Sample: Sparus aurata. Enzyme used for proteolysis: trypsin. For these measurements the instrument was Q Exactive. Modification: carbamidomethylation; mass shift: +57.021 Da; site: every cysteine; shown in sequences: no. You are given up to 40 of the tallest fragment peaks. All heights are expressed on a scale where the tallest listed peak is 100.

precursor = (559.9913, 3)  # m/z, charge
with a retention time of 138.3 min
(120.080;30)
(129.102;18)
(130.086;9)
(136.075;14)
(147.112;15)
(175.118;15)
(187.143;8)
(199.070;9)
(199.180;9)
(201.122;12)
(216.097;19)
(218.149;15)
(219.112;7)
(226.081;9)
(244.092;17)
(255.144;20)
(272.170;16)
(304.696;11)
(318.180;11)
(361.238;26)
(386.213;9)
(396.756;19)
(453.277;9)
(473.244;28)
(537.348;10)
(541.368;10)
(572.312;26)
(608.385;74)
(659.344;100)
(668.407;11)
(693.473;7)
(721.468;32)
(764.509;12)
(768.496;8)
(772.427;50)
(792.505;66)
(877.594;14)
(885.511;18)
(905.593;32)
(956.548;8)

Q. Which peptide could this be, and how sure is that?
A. NEVAFVIHNLPIIAK (probable)

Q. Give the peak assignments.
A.
mz,ion
120.080,imm. F
216.097,a2
129.102,y1-H2O
244.092,b2
218.149,y2
147.112,y1
201.122,y2-NH3
668.407,y12²⁺
541.368,y5
130.086,y1-NH3
453.277,y8²⁺
226.081,b2-H2O
768.496,y7